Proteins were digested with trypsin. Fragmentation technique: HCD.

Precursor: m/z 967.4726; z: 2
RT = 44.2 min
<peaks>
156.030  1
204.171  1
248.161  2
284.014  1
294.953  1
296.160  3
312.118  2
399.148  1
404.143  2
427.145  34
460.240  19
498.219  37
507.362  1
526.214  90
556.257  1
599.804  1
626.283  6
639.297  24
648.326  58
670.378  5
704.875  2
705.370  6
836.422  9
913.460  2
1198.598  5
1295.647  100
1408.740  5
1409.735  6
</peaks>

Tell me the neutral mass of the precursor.
Subtract 1.00728 from the m/z and multiply the result by 2: 1932.931 Da.

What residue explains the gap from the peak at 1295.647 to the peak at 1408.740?
The spacing of 113.093 matches leucine or isoleucine (L/I), whose residue mass is 113.084.

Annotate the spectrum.
1295.647 [y12+]; 526.214 [b5+]; 648.326 [y12++]; 498.219 [a5+]; 427.145 [b4+]; 639.297 [b6+]; 460.240 [y4+]; 1409.735 [y13+ isotope]; 626.283 [internal PPTSDQ]; 1408.740 [y13+]; 1198.598 [y11+]; 670.378 [y6+]; 296.160 [internal PPT]; 248.161 [y2+]; 704.875 [y13++]; 312.118 [b3+]; 913.460 [y8+]; 599.804 [y11++]; 399.148 [a4+]

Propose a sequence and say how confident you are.
[Gln->pyro-Glu]-QAEDVLPPTSDQPLPDTK
ID confidence: 99%

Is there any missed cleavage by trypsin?
Zero missed sites.